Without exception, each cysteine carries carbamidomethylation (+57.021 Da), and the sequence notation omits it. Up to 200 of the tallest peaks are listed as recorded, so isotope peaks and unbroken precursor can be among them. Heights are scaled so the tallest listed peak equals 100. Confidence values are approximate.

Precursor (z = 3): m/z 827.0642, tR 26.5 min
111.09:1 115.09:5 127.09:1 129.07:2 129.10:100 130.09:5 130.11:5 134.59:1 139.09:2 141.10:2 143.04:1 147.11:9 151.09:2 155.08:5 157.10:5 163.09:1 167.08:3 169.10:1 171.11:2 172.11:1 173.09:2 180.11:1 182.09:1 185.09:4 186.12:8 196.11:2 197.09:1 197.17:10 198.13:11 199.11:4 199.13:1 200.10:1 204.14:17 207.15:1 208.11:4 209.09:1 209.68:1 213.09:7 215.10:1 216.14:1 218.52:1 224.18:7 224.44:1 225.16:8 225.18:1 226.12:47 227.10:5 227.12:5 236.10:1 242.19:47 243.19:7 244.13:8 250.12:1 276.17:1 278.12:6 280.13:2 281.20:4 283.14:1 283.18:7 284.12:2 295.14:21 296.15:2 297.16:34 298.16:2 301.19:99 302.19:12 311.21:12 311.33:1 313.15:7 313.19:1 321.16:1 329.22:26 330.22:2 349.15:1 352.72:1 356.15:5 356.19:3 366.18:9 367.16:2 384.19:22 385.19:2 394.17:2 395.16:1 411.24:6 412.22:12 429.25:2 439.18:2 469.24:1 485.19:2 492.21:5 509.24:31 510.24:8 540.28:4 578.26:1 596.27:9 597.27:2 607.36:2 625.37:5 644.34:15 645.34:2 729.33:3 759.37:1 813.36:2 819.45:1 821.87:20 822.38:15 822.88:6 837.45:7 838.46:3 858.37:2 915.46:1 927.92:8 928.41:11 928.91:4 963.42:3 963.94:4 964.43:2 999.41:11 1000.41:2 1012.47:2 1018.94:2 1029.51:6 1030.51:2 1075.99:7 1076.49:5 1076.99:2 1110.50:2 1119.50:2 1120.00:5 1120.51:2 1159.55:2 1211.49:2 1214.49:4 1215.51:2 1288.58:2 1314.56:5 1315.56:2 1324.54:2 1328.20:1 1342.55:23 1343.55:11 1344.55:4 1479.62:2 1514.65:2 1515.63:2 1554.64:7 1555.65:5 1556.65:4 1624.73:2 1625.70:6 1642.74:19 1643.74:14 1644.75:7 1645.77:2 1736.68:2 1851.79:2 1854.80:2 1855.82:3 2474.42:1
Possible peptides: {"LKSPQAPDPEEEENRDSQQPGK": "99%"}
Modifications: none
Formula: C102H163N31O41
Precursor mass error: +3.4 ppm
Matched intensity: 77%
Bonds covered: 13 of 21
From protein: Fanconi anemia group E protein (FANCE, Q9HB96)
Location: 178-199
Neutral mass: 2478.171 Da
Fragment annotation: 147.11 = y1 | 204.14 = y2 | 301.19 = y3 | 429.25 = y4 | 644.34 = y6 | 759.37 = y7 | 915.46 = y8 | 1029.51 = y9 | 1642.74 = y14 | 821.87 = y14^2+ | 927.92 = y16^2+ | 963.42 = y17^2+ | 1075.99 = y19^2+ | 1119.50 = y20^2+ | 242.19 = b2 | 329.22 = b3 | 625.37 = b6 | 313.19 = b6^2+ | 837.45 = b8 | 129.10 = y1-H2O | 130.09 = y1-NH3 | 186.12 = y2-H2O | 283.18 = y3-H2O | 411.24 = y4-H2O | 412.22 = y4-NH3 | 540.28 = y5-NH3 | 1624.73 = y14-H2O | 1625.70 = y14-NH3 | 813.36 = y14-NH3^2+ | 1018.94 = y18-NH3^2+ | 1110.50 = y20-H2O^2+ | 224.18 = b2-H2O | 225.16 = b2-NH3 | 311.21 = b3-H2O | 607.36 = b6-H2O | 819.45 = b8-H2O | 127.09 = int PG-CO | 141.10 = int AP-CO | 155.08 = int PG | 157.10 = int SP-CO | 167.08 = int SP-H2O | 169.10 = int AP | 172.11 = int QA-CO | 185.09 = int SP | 198.13 = int PQ-CO | 199.11 = int PE-CO | 200.10 = int QA | 209.09 = int PE-H2O | 213.09 = int PD | 216.14 = int KS | 226.12 = int PQ | 227.10 = int PE | 284.12 = int APD | 295.14 = int SPQ-H2O | 297.16 = int PQA | 313.15 = int SPQ | 356.15 = int PEE | 384.19 = int SPQA | 439.18 = int PDPE | 485.19 = int PEEE | 509.24 = int PQAPD | 130.11 = y1-H2O M+1 | 225.18 = b2-H2O M+1 | 227.12 = int PQ M+1 | 243.19 = b2 M+1 | 296.15 = int SPQ-H2O M+1 | 298.16 = int PQA M+1 | 302.19 = y3 M+1 | 330.22 = b3 M+1 | 385.19 = int SPQA M+1 | 510.24 = int PQAPD M+1 | 645.34 = y6 M+1 | 822.38 = y14^2+ M+1 | 822.88 = y14^2+ M+2 | 838.46 = b8 M+1 | 1030.51 = y9 M+1 | 1076.49 = y19^2+ M+1 | 1076.99 = y19^2+ M+2 | 1120.00 = y20^2+ M+1 | 1120.51 = y20^2+ M+2 | 1643.74 = y14 M+1 | 1644.75 = y14 M+2

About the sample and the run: Derived from Homo sapiens. Peptides were generated by digestion with trypsin. Fragmented using HCD.